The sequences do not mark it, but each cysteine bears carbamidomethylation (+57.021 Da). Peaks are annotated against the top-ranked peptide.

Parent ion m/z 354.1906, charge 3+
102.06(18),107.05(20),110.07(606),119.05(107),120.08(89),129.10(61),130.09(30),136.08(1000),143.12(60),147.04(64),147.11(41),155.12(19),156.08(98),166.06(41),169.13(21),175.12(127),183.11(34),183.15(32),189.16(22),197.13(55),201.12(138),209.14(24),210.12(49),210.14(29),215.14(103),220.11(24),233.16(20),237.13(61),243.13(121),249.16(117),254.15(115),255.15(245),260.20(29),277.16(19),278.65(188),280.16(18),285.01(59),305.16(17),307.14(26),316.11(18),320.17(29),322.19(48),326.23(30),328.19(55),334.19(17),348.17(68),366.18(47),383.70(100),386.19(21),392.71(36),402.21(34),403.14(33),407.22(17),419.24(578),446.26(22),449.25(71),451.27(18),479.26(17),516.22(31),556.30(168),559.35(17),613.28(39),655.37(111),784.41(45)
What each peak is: y1 +R = 175.12 | y2 +F = 322.19 | y3 +P = 419.24 | y3 2+ = 210.12 | y4 +H = 556.30 | y4 2+ = 278.65 | y5 +V = 655.37 | y5 2+ = 328.19 | y6 +E = 784.41 | y6 2+ = 392.71 | y7 2+ +L = 449.25 | b2 +YL = 277.16 | y2-NH3 = 305.16 | y3-NH3 = 402.21 | y6-H2O 2+ = 383.70 | a2 = 249.16 | VH-CO internal = 209.14 | LE-CO internal = 215.14 | VH internal = 237.13 | LE internal = 243.13 | VHP internal = 334.19 | EVH-H2O internal = 348.17 | EVH internal = 366.18 | LEVH internal = 479.26 | imm. E = 102.06 | imm. H = 110.07 | imm. F = 120.08 | imm. Y = 136.08
Proposed peptide: YLEVHPFR 99%
Modifications: none | Molecular formula: C51H73N13O12 | Theoretical neutral mass: 1059.5502 Da | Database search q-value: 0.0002 | Taxon: Gallus gallus

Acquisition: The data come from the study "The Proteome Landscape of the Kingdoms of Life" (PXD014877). Experimental condition: organism: Gallus gallus; fraction: high-pH fraction 7. Protease: trypsin. Setup: Q Exactive, HCD.